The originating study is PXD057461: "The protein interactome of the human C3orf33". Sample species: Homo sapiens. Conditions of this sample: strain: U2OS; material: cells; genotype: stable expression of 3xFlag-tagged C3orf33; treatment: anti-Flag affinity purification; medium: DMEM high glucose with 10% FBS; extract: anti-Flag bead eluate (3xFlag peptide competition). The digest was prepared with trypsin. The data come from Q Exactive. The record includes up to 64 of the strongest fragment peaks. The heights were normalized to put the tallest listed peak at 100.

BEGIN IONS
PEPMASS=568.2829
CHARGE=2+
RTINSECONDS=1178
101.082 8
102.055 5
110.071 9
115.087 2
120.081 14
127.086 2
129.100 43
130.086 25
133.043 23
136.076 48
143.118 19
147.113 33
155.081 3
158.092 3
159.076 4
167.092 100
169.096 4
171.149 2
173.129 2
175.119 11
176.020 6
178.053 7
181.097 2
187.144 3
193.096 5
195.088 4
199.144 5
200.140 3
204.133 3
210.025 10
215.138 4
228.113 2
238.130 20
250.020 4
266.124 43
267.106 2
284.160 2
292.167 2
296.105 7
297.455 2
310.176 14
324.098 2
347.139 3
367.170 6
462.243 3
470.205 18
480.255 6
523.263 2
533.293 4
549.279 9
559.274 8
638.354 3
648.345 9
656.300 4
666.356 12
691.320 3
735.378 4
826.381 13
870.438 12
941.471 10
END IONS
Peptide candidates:
- H[Carbamidomethyl]ATLSVC[Carbamidomethyl]YK (confidence 50%)
- [Carbamidomethyl]-HATLSVC[Carbamidomethyl]YK (confidence 35%)
The peaks do not settle the modification site.
Protein: Metastasis-associated protein MTA1 (MTA1, Q13330); Protein positions: 62-70; Organism: Homo sapiens; Measured neutral mass: 1134.551 Da
Interpreted peaks (best match):
  110.071 immonium H
  129.100 y1-18
  130.086 y1-17
  133.043 immonium C(cam)
  136.076 immonium Y
  147.113 y1
  167.092 a1
  187.144 internal TL-28
  215.138 internal TL
  238.130 a2
  266.124 b2
  292.167 y2-18
  296.105 internal C[Carbamidomethyl]Y-28
  310.176 y2
  324.098 internal C[Carbamidomethyl]Y
  347.139 internal SVC[Carbamidomethyl]
  367.170 b3
  462.243 b4-18
  470.205 y3
  480.255 b4
  549.279 b5-18
  559.274 p-18^2
  648.345 b6-18
  656.300 y5
  666.356 b6
  826.381 b7
  870.438 y7
  941.471 y8